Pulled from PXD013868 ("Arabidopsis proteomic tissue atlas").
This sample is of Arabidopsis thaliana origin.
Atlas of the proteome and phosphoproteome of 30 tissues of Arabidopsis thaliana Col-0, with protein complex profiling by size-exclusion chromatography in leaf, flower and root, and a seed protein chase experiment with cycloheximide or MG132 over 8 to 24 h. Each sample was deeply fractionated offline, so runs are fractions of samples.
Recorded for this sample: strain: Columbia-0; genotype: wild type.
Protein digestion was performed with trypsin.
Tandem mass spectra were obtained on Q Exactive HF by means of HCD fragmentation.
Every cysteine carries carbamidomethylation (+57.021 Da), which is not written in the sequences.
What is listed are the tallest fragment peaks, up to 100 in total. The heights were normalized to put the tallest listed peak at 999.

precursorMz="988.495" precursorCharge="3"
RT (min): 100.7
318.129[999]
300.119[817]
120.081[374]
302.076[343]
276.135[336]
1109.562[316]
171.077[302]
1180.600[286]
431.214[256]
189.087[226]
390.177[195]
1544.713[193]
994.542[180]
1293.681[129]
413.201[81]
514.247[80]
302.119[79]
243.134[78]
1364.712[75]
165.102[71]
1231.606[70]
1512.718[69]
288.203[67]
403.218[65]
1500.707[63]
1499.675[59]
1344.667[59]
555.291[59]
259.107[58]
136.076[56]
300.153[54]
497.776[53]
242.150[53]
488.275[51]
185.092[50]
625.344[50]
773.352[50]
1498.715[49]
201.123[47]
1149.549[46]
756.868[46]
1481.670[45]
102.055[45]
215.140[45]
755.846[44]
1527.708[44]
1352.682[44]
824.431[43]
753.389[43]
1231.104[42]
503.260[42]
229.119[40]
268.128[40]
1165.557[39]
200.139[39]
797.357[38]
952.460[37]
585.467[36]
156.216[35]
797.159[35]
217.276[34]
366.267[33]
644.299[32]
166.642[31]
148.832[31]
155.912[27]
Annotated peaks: y2 +LR 288.20 | y4 +AE 488.28 | y5 +H 625.34 | y6 +Q 753.39 | y7 +A 824.43 | y9 +GI 994.54 | y9^2 497.78 | y10 +N(deam) 1109.56 | y10^2 555.29 | y11 +A 1180.60 | y12 +I 1293.68 | y13 +A 1364.71 | y22^2 1231.10 | y24^2 +NL 1344.67 | b2 +FQ 276.14 | b3 +N 390.18 | b4 +L 503.26 | y21-NH3^2 1165.56 | b2-NH3 259.11 | int GIA 242.15 | int IAN(deam) 300.15 | immonium E 102.06 | immonium F 120.08 | immonium Y 136.08 | y22^2 iso1 1231.61
Interpretation: FQNLNQSLDFTYQAIAN(deam)GIAQHAELR
ID confidence: 99%
Modified residues: deamidation on N17
Calculated monoisotopic mass: 2962.4573 Da
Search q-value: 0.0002
Neutral mass: 2962.463 Da